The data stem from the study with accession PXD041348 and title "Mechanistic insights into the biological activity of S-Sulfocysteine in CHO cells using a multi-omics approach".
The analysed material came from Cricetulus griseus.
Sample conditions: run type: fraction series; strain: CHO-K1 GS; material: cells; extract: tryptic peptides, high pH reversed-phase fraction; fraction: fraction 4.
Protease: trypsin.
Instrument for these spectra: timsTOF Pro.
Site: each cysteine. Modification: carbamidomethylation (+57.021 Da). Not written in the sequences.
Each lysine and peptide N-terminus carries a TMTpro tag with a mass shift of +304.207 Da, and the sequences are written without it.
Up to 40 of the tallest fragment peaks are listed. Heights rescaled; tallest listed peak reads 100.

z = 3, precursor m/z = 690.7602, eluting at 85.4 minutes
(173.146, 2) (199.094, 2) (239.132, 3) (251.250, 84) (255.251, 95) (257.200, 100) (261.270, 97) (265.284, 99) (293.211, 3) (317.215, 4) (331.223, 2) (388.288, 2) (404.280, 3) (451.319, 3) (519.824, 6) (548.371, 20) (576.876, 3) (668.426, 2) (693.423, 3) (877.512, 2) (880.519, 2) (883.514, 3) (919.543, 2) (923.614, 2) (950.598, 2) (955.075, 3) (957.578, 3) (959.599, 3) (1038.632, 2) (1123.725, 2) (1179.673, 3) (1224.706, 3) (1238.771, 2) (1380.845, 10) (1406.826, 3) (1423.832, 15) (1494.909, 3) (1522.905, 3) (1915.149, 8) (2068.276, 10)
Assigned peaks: y1 +K 451.319 | y2 +P 548.371 | y6 919.543 | b3 +SKV 923.614 | b4 +D 1038.632 | b4 2+ 519.824 | b8 1423.832 | b9 +V 1522.905 | a9 1494.909
Ranked matches:
1) SKVDISQGVPK (prob. 0.90)
Formula: C74[13C]21H163N17[15N]6O26 | Precursor mass error: -3.8 ppm | Share of listed intensity explained: 9% | Measured neutral mass: 2069.259 Da | Order not fixed by the main ion series: S1-V3, S6-G8